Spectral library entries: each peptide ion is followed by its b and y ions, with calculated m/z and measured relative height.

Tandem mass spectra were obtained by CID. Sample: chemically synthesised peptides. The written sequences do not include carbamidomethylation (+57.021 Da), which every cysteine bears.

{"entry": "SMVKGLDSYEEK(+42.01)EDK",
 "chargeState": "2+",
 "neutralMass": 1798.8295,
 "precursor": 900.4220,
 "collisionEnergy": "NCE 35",
 "peaks": [[262.14, 10, "y2"], [318.15, 30, "b3"], [391.18, 20, "y3"], [446.24, 20, "b4"], [503.26, 40, "b5"], [561.29, 110, "y4"], [616.35, 90, "b6"], [690.33, 110, "y5"], [731.38, 340, "b7"], [741.85, 370, "y12^2"], [791.39, 320, "y13^2"], [818.41, 30, "b8"], [819.37, 90, "y6"], [827.37, 20, "b14^2"], [856.91, 30, "y14^2"], [981.47, 30, "b9"], [982.44, 110, "y7"], [1069.47, 719, "y8"], [1110.51, 60, "b10"], [1184.50, 420, "y9"], [1239.56, 80, "b11"], [1297.58, 140, "y10"], [1354.60, 999, "y11"], [1409.66, 50, "b12"], [1482.70, 110, "y12"], [1538.70, 90, "b13"], [1581.76, 30, "y13"], [1653.73, 70, "b14"]]}

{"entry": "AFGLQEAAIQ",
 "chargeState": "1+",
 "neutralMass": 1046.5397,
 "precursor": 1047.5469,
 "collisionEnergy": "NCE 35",
 "peaks": [[517.28, 10, "b5"], [531.28, 20, "y5"], [646.32, 40, "b6"], [659.34, 20, "y6"], [717.36, 100, "b7"], [772.42, 20, "y7"], [788.39, 400, "b8"], [829.44, 20, "y8"], [901.48, 999, "b9"]]}

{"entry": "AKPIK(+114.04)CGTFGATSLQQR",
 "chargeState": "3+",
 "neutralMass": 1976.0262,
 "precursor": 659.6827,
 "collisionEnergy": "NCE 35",
 "peaks": [[200.14, 120, "b2"], [303.18, 110, "y2"], [316.18, 10, "y5^2"], [366.70, 110, "y6^2"], [402.22, 20, "y7^2"], [406.73, 10, "b6^2"], [410.28, 60, "b4"], [430.73, 20, "y8^2"], [431.24, 350, "y3"], [435.24, 10, "b7^2"], [485.76, 200, "b8^2"], [504.27, 150, "y9^2"], [544.32, 380, "y4"], [554.79, 30, "y10^2"], [559.29, 400, "b9^2"], [583.30, 30, "y11^2"], [587.81, 350, "b10^2"], [623.32, 529, "b11^2"], [631.35, 609, "y5"], [652.41, 60, "b5"], [673.85, 440, "b12^2"], [717.36, 340, "b13^2"], [732.40, 609, "y6"], [773.91, 290, "b14^2"], [784.39, 270, "y13^2"], [803.44, 220, "y7"], [812.44, 40, "b6"], [837.94, 140, "b15^2"], [840.93, 100, "y14^2"], [860.46, 500, "y8"], [869.47, 40, "b7"], [889.45, 999, "y15^2"], [901.96, 100, "b16^2"], [953.50, 20, "y16^2"], [970.51, 120, "b8"], [1007.53, 130, "y9"], [1117.58, 50, "b9"], [1174.60, 20, "b10"], [1245.64, 20, "b11"]]}